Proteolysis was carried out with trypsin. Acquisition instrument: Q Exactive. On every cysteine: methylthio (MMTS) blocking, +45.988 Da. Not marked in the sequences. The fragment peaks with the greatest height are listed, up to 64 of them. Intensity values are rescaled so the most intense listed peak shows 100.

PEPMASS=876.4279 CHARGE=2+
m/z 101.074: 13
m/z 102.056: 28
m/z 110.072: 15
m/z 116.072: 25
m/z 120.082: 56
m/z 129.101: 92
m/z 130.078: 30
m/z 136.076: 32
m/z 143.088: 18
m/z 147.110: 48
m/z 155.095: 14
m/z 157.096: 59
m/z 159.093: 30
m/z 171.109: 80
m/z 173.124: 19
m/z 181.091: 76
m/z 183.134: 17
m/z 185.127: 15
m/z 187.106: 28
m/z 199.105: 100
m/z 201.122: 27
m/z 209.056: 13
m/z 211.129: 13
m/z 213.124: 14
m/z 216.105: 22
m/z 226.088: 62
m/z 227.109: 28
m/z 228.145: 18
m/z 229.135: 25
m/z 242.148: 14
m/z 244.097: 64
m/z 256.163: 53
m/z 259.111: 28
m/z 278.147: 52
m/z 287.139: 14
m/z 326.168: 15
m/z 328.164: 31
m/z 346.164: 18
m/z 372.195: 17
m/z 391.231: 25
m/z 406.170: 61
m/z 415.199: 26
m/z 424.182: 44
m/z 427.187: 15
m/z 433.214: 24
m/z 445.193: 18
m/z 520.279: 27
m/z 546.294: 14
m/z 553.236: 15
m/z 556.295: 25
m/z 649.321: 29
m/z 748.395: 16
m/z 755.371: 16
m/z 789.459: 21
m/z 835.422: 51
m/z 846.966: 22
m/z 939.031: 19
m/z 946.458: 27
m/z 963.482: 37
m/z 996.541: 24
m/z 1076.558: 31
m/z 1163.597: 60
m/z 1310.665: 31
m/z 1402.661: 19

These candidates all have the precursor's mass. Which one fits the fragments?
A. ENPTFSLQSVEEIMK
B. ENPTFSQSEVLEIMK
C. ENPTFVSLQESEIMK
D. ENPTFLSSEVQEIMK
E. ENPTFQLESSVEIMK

Selected: A, ENPTFSLQSVEEIMK. Looking at matched b and y ions, we get 9 for A, 7 for B, 6 for C, 7 for D and 6 for E.

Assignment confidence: 99%
Peak identities:
- a1, 102.06
- imm(F), 120.08
- y1-H2O, 129.10
- y1, 147.11
- b4-H2O, 424.18
- internal-SVEE, 445.19
- y4, 520.28
- internal-PTFSL, 546.29
- y5, 649.32
- y6, 748.40
- y7, 835.42
- y8-NH3, 946.46
- y8, 963.48
- y9, 1076.56
- y10, 1163.60
- y11, 1310.67